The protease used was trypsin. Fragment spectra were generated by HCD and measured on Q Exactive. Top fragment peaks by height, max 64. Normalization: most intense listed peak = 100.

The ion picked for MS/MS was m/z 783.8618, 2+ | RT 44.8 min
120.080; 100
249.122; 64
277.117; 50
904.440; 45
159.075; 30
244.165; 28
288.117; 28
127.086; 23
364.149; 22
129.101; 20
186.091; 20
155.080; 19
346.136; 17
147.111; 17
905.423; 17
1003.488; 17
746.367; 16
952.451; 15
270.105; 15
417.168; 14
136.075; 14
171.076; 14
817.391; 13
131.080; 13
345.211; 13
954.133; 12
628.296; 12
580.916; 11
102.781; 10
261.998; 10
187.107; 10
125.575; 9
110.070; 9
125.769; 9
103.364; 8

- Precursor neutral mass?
  1565.709 Da, from (m/z − 1.00728) × 2.

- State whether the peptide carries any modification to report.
  No, nothing to report.

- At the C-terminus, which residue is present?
  That is lysine (K).

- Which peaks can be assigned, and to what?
  147.111 y1, 244.165 y2, 345.211 y3, 746.367 y7, 817.391 y8, 904.440 y9, 1003.488 y10, 277.117 b2, 364.149 b3, 129.101 y1-H2O, 346.136 b3-H2O, 249.122 a2, 131.080 internal-SA-CO, 159.075 internal-SA, 187.107 internal-VS, 270.105 internal-ESA-H2O, 288.117 internal-ESA, 120.080 imm. F

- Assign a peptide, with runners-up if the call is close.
  FESAEVSASDAQTPK
Certainty: near certain
Also possible: none

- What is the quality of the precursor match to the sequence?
  The m/z calculates to 783.8677, so the error is -7.6 ppm.

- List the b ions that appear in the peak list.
  b2 and b3.

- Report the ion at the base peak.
  The peak at m/z 120.080 comes from imm. F, that is, the immonium ion of phenylalanine.